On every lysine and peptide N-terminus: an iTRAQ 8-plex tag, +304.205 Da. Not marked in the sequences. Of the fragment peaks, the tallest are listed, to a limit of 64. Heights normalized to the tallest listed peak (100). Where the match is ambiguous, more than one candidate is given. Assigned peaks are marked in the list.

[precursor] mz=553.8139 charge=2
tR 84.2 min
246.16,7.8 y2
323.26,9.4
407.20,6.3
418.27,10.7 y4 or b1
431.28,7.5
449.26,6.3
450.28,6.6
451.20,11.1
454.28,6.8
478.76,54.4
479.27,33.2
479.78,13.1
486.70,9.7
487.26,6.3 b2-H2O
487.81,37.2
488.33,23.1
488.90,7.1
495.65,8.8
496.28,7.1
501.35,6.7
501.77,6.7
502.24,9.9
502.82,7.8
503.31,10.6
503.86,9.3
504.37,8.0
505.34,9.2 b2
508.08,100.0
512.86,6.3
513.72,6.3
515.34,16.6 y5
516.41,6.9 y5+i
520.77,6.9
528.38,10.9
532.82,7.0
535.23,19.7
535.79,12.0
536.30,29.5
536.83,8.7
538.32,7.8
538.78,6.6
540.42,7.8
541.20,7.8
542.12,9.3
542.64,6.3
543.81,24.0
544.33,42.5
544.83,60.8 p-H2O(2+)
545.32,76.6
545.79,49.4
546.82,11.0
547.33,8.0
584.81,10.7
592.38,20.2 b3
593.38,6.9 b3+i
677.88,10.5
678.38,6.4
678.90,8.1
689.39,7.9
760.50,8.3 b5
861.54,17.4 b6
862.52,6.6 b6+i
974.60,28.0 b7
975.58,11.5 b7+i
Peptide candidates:
1. LSSPATLN (90%)
Modifications: only the fixed ones
Theoretical neutral mass: 1105.6286 Da
Share of listed intensity explained: 21%
Cleavages seen: 5 of 7
Specificity: one end was not made by the enzyme
Residues the ladder does not order: L1-S2, P4-A5

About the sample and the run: Origin (species): Mus musculus. Transcardiac 2% formaldehyde perfusion crosslinking; brain lysate immunoprecipitation with anti-PrP Fab (HuM-D18) beads; acid elution, TCEP reduction, 4-vinylpyridine alkylation, trypsin digestion, iTRAQ 8-plex labelling, C18 cleanup; LC-MS/MS on Orbitrap Fusion. Sample details: material: brain; treatment: in vivo formaldehyde crosslinking (transcardiac perfusion); extract: anti-PrP immunoprecipitation eluate (HuM-D18 Fab), tryptic peptides. Proteolytic enzyme: trypsin. Recorded with CID fragmentation (instrument: Orbitrap Fusion). Fragment m/z values are accurate only to about 0.5.